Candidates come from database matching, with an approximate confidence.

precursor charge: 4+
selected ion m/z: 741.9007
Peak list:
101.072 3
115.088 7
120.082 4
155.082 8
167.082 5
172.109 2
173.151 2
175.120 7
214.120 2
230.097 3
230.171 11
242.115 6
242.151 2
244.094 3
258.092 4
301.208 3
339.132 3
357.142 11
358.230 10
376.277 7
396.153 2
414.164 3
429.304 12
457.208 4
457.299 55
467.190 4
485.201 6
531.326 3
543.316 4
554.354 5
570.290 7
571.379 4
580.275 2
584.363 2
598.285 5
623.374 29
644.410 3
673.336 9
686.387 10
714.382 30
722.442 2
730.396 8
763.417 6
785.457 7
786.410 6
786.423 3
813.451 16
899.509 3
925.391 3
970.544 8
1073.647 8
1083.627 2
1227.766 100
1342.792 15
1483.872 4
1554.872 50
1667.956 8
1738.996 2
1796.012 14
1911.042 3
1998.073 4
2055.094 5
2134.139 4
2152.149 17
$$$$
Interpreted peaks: 155.082 = int. PG; 175.120 = y1; 230.097 = int. PC[+57.0215]-CO; 230.171 = whole tag; 242.115 = int. PGS; 242.151 = int. GAL; 244.094 = int. DGA; 258.092 = int. PC[+57.0215]; 301.208 = b1; 357.142 = int. PGSD; 358.230 = b2; 414.164 = int. PGSDG; 429.304 = a3; 457.299 = b3; 485.201 = int. PGSDGA; 531.326 = y5; 554.354 = b4; 584.363 = int. PK[+229.1629]E; 644.410 = y6; 686.387 = a5; 714.382 = b5; 785.457 = a6; 813.451 = b6; 1227.766 = y9; 1342.792 = y10; 1554.872 = y12; 1667.956 = y13; 1738.996 = y14; 1796.012 = y15; 1911.042 = y16; 1998.073 = y17; 2055.094 = y18; 2134.139 = y19-H2O; 2152.149 = y19
Top candidate: [+229.1629]-AGVPC[+57.0215]VPGSDGALPDDPK[+229.1629]EILATAR
Match confidence: 99%
Next best: none
Modified residues: a TMT 6/10/11-plex tag on the N-terminus, carbamidomethylation on C5 and a TMT 6/10/11-plex tag on K18
Chemical formula: C123[13C]8H216N32[15N]2O41S
Precursor mass error: -1.9 ppm
Intensity explained: 74%
Source protein: Biotin carboxylase (accC2, Q0K6X4)
Organism: Cupriavidus necator
Order not fixed by the main ion series: P14-D15, P17-E19, L21-A24

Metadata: Sample species: Cupriavidus necator H16. Experimental condition: strain: H16; material: cells. Enzyme used for proteolysis: trypsin. Instrument = Q Exactive. The software merged each recognised isotope cluster into one peak at charge 1.